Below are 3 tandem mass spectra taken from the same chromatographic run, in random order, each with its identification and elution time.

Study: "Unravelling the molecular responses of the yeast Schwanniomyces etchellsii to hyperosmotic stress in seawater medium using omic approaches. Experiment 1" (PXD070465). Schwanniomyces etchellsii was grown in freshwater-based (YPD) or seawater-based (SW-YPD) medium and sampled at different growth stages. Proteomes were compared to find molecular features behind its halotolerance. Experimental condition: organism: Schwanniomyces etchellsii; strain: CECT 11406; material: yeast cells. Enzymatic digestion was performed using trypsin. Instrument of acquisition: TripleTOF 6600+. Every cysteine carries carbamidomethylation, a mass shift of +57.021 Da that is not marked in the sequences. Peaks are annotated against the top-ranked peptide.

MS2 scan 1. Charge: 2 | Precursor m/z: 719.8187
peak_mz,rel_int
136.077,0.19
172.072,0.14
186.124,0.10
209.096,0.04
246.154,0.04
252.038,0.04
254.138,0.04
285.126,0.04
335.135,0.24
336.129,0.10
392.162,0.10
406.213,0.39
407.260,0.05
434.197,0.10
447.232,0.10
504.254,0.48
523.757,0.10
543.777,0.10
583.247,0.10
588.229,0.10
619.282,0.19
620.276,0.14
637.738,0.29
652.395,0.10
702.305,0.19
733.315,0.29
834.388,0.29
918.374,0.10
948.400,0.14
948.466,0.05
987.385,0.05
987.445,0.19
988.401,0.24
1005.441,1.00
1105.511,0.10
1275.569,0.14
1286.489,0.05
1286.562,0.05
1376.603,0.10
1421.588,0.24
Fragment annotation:
y2 +AR 246.154
y4 +SN 447.232
y5 +G 504.254
y6 +D 619.282
y7 +N 733.315
y9 +NT 948.400
y10 +G 1005.441
y13 +GNV 1275.569
b3 +YGN 335.135
b4 +V 434.197
y10-NH3 988.401
b9-NH3 918.374
internal GN 172.072
immonium Y 136.077
Top hit: YGNVGNTNDGSNAR (99%)
tR = 5.3 min

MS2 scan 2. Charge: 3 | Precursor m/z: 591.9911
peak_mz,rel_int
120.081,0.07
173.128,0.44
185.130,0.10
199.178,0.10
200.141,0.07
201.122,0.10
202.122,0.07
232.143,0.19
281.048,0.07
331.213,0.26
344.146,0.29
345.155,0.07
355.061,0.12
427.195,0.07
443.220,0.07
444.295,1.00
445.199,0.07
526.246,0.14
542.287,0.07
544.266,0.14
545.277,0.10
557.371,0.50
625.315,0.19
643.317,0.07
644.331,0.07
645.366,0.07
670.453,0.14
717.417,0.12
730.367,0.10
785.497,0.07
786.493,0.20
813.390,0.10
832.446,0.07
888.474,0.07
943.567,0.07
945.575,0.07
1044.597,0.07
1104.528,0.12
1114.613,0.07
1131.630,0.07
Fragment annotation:
y2 +GR 232.143
y3 +V 331.213
y4 +I 444.295
y5 +I 557.371
y6 +I 670.453
y7 +D 785.497
y9 +GT 943.567
y10 +T 1044.597
y11 +S 1131.630
b2 +TV 201.122
b4 +DE 445.199
b5 +V 544.266
b7 +VS 730.367
b11 1104.528
y11-NH3 1114.613
b5-H2O 526.246
b6-H2O 625.315
b8-H2O 813.390
a2 173.128
internal VDE 344.146
internal VDEV 443.220
Top hit: TVDEVVSTGTDIIIVGR (99%)
tR = 27.4 min

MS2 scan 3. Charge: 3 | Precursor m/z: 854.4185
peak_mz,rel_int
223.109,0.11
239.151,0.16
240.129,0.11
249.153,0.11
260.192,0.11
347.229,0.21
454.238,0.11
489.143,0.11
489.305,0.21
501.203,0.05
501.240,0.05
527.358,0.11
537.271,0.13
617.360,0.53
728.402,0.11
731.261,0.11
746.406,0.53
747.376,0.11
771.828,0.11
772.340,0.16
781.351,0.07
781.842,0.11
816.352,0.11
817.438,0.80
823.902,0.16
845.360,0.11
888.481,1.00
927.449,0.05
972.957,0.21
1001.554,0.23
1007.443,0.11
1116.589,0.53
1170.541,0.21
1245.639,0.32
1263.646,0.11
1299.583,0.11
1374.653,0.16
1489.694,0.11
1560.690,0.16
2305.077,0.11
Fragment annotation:
y2 +LK 260.192
y3 +S 347.229
y5 +AA 489.305
y7 +GA 617.360
y8 +E 746.406
y9 +A 817.438
y10 +A 888.481
y11 +L 1001.554
y12 +D 1116.589
y13 +E 1245.639
y14 +E 1374.653
y15 +D 1489.694
y22 2305.077
b13 1560.690
b17++ 972.957
y8-H2O 728.402
b2-H2O 239.151
b5-NH3 537.271
b8-NH3 927.449
b10-NH3 1170.541
b11-NH3 1299.583
b13-H2O++ 771.828
b13-NH3++ 772.340
internal DEED 489.143
Top hit: QKPAEYLNQDEEDLAAEGAAASLK (99%)
tR = 23.9 min